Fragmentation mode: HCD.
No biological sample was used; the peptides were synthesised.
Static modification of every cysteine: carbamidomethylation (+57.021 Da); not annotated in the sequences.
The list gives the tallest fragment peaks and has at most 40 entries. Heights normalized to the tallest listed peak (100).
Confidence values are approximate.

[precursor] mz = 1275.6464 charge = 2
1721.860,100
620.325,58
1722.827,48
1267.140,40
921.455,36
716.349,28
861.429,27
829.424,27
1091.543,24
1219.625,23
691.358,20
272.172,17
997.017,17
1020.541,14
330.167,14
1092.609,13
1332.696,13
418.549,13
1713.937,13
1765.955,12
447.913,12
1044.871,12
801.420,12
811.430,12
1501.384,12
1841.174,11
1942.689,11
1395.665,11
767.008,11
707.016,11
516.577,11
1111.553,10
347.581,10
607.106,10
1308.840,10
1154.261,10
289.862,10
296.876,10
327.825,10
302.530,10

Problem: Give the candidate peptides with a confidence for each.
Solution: SLELDTGLPYELQAVTEAPHNPR - 0.99

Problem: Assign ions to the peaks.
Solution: y2 272.172, b3 330.167, y5 620.325, y6 691.358, b7 716.349, b8-H2O 811.430, b8 829.424, y15++ 861.429, y8 921.455, y18++ 997.017, y9 1020.541, y10 1091.543, y11 1219.625, precursor-NH3++ 1267.140, y12 1332.696, y15 1721.860

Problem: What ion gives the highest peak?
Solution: The annotation at m/z 1721.860 is y15, which stands for the last 15 residues (PYELQAVTEAPHNPR), charge 1+.